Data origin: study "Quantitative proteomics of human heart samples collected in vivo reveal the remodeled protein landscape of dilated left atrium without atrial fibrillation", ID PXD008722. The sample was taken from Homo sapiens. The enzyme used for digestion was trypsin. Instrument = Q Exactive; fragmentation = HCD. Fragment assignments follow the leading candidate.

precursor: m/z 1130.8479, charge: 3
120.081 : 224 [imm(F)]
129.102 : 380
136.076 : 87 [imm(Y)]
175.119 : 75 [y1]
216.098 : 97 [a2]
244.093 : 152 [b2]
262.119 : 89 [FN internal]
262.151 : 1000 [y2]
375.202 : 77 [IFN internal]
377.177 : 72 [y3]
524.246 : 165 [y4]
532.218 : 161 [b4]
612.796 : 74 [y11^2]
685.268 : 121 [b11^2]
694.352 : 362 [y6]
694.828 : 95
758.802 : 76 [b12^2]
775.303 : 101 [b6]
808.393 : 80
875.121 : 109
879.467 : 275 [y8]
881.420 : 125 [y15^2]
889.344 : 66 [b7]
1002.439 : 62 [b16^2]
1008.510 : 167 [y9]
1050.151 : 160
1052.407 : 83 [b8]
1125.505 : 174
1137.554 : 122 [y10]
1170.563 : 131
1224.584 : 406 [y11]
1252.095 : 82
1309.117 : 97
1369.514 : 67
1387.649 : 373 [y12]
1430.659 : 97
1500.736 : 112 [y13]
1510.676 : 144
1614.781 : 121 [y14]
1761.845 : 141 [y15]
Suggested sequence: NEKC[Carbamidomethyl]NENYTTDFIFNLYSEEGKGIFDSR (almost certain, 99%)
Molecular formula: C148H216N38O52S
Mass error: +2.1 ppm
Intensity explained: 76%
Bond coverage: 20 of 27
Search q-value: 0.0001
From protein: ATP-dependent 6-phosphofructokinase, muscle type (PFKM, P08237)
Taxon: Homo sapiens
Neutral mass: 3389.522 Da
Order not shown by the fragments: N1-E2, K3-C4, N5-E6, T9-D11, G21-K22, G23-I24